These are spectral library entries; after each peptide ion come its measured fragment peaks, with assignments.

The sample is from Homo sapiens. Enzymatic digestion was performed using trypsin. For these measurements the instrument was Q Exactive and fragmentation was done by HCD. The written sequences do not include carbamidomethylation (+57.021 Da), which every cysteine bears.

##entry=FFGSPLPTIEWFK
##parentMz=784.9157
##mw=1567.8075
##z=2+
   Product m/z         I(rel)            ion
============================================
       129.103              6         y1-H2O
       130.087              2         y1-NH3
       136.076              6
       145.062              2    internal GS
       147.113              6             y1
       159.093              7          Imm-W
       167.082              2
       171.114              4 internal PT-CO
       173.129              5
       175.120              5
       181.098              4 internal PT-H2O
       183.150             18 internal PL-CO
       199.109              6    internal PT
       201.124              6
       205.098              6    internal FG
       211.145             10    internal PL
       224.104              4 internal GSP-H2O
       226.083              3
       242.115              2   internal GSP
       244.094              8
       248.072              7
       267.121              2
       267.150            100             a2
       267.180              2
       274.121              7 internal FGS-H2O
       280.167              6
       284.199              2
       292.131              7   internal FGS
       294.182             14             y2
       295.145             45             b2
       295.181              2
       303.147              5
       309.160              3
       312.193              2   internal LPT
       313.114              2
       317.092              4
       320.173              4
       327.205              2
       335.103              4
       352.167             24             b3
       391.237              2
       394.179              5
       409.246              4  internal PLPT
       411.204              6             a4
       415.732              2
       421.188              6         b4-H2O
       439.199              6             b4
       441.238             14  internal PTIE
       460.749             10         y7(2+)
       480.265             14             y3
       502.266              2
       504.322              3
       507.264              3
       538.281              2
       572.283              2
       591.293              4         y4-H2O
       599.327              6
       600.323              2    y10-H2O(2+)
       608.287              7
       609.304             20             y4
       627.318              9 internal PTIEW
       651.375              7 internal PLPTIE
       709.341              4
       718.852              2
       719.360              2
       722.387              8             y5
       731.386             15
       740.408              2
       746.387              4             b7
       774.378              6
       777.410              2
       802.461              7
       822.420              4
       823.431              6             y6
       830.451              5
       837.454              5
       842.394              4
       902.476              5         y7-H2O
       905.455              2
       920.491             81             y7
       935.005              2
       945.483             12
       962.480              7
       963.481              8
       984.521              4
       985.526              5
      1033.572              9             y8
      1077.500              7
      1078.505              7
      1130.631             59             y9
      1148.539              4
      1149.546              5
      1203.614              2
      1217.657              7            y10
      1218.635              4
      1231.615              5
      1235.583             11
      1256.695              2
      1274.682             28            y11
      1348.661              2
$$$$
Confidence: 99%

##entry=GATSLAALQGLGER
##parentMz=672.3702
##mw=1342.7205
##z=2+
   Product m/z         I(rel)            ion
============================================
       127.087              3
       129.066              4             b2
       129.103              5
       136.076              7
       143.084              2    internal AA
       147.115              2
       155.082              2 internal AT-H2O
       158.093              2         y1-NH3
       171.077              8 internal TS-H2O
       171.115              2    internal GL
       173.094              2    internal AT
       173.129              5 internal SL-CO
       175.120             15             y1
       184.109              3
       185.093              3
       185.129              3    internal LA
       185.167              2
       187.073              2    internal GE
       189.088              3    internal TS
       197.130              4
       199.182              6
       201.124              6    internal SL
       212.104              9         b3-H2O
       215.142              2
       223.109              4
       226.155              2
       227.177              4
       230.114              8             b3
       240.136              5
       242.151              4    internal LQ
       253.130              2
       254.115              2
       254.151              3 internal SLA-H2O
       256.167              3   internal LAA
       258.146              3
       266.150              3
       271.142              3
       272.163              3   internal SLA
       281.126             14
       283.143              3
       284.163              7
       298.177              5
       299.137             15         b4-H2O
       299.176              3   internal LQG
       301.153              2
       304.163              3             y2
       310.178              2
       311.172              7
       313.190              3   internal ALQ
       317.147              4             b4
       325.154              3
       325.191              4
       343.201              3  internal SLAA
       344.156              3         y3-NH3
       349.191              2
       355.199              3
       361.184             15             y3
       366.215              2
       367.197              5
       370.171              3
       377.183              4
       382.211              5
       384.226              8  internal AALQ
       385.208              3
       394.211              6
       395.194              5
       400.225              2
       402.236              5             a5
       412.220              9         b5-H2O
       426.238              2
       430.233              3             b5
       438.231              3
       457.242              2         y4-NH3
       465.248              6
       473.275              2             a6
       474.274              5             y4
       483.257              8         b6-H2O
       501.269              4             b6
       514.270              3         y5-NH3
       531.291             36             y5
       536.283              4
       554.292              6         b7-H2O
       572.305              3             b7
       641.341              4         y6-H2O
       642.323              8         y6-NH3
       659.350             31             y6
       667.379              2         b8-H2O
       674.381              2
       772.434             39             y7
       774.430              3
       826.453              2         y8-NH3
       843.472             70             y8
       844.920              2
       894.468              2
       896.496              2         y9-H2O
       897.489              4         y9-NH3
       914.508            100             y9
      1014.495              2
      1027.595             19            y10
      1114.626             13            y11
$$$$
Confidence: 99%